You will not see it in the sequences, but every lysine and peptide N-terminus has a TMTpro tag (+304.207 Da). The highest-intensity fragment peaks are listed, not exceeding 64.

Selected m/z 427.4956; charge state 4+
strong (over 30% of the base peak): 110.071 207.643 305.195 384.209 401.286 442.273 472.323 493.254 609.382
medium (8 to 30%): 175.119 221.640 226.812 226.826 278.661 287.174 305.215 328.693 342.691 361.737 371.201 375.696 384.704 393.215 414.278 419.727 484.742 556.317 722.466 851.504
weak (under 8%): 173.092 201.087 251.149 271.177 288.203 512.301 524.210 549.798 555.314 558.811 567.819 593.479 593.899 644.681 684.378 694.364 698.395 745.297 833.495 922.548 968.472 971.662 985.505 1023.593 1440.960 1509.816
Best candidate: HNQTAELHALLR
P(correct): 99%
PTMs: only the fixed ones
Elemental formula: C68[13C]7H124N22[15N]2O21
Monoisotopic mass: 1705.9548 Da
Precursor error: -0.9 ppm
Taxon: Bdellovibrio bacteriovorus
Observed mass: 1705.953 Da
Stretches of unproven order: none
Peak labels: immonium H = 110.071, internal TA = 173.092, y1 = 175.119, internal AE = 201.087, b1^2 = 221.640, internal LH = 251.149, y2-NH3 = 271.177, b2^2 = 278.661, y2 = 288.203, y5^2 = 305.195, tag ion = 305.215, b3^2 = 342.691, y6^2 = 361.737, b4-H2O^2 = 384.209, b4-NH3^2 = 384.704, b4^2 = 393.215, y3 = 401.286, a1 = 414.278, b5-H2O^2 = 419.727, b1 = 442.273, y4 = 472.323, b6-NH3^2 = 484.742, b6^2 = 493.254, y9^2 = 512.301, b7^2 = 549.798, b2 = 556.317, y10-NH3^2 = 567.819, y5 = 609.382, b3 = 684.378, y6 = 722.466, y7-H2O = 833.495, y7 = 851.504, y8 = 922.548, b6-NH3 = 968.472, b6 = 985.505, y9 = 1023.593

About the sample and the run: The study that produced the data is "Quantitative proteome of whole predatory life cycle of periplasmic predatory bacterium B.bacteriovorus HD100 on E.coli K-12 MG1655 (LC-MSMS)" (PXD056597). Biological source: Bdellovibrio bacteriovorus HD100. Recorded for this sample: strain: HD100 and K-12 MG1655; material: cell pellet; genotype: wild type; medium: Ca/HEPES buffer. Enzyme: trypsin. Recorded on Orbitrap Fusion Lumos.